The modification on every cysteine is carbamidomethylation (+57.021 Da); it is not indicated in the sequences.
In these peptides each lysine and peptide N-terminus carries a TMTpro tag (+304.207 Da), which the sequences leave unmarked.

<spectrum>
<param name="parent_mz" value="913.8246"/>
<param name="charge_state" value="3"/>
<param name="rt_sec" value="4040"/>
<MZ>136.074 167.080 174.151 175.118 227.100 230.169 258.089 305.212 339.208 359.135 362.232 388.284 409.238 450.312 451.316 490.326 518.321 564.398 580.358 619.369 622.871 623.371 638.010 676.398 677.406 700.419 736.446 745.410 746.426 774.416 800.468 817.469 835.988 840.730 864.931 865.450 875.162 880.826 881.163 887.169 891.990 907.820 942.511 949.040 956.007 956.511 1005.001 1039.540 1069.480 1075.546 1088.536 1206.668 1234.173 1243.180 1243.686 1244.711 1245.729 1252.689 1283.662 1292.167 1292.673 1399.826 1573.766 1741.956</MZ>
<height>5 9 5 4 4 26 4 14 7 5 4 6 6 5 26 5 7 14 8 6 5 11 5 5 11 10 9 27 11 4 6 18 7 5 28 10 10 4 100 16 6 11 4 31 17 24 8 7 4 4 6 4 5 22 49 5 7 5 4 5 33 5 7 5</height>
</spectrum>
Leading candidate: GGVTGS[Phospho]PEASISGSKGDLK - 0.99
Calculated mass: 2738.4673 Da
Precursor mass error: -5.6 ppm
Intensity explained: 40%
Bonds covered: 10 of 18
From protein: Neuroblast differentiation-associated protein AHNAK (AHNAK, Q09666)
Organism: Homo sapiens
Neutral mass: 2738.452 Da
Fragment assignments: 305.21 whole tag, 362.23 b1, 451.32 y1, 490.33 a3, 518.32 b3, 564.40 y2, 619.37 b4, 700.42 y8++, 736.45 y4, 745.41 b6-H3PO4, 800.47 y10++, 835.99 y11++, 881.16 prec-H3PO4+++, 907.82 prec-H2O+++, 949.04 y13++, 1039.54 b17-H3PO4++, 1069.48 b8, 1088.54 b17++, 1399.83 y8

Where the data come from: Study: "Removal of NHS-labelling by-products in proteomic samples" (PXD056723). Species listed for the study: Homo sapiens and Bos taurus. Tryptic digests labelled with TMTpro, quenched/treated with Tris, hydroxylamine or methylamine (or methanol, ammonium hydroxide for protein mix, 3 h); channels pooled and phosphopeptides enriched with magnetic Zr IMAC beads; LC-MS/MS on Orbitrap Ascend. Conditions of this sample: strain: Expi293; material: cell line tryptic peptides; treatment: pooled quench conditions; extract: phosphopeptide enriched (Zr IMAC); pooled channels: Tris, hydroxylamine, methylamine quench. Digestion: trypsin. For these measurements the instrument was Orbitrap Ascend and fragmentation was done by HCD.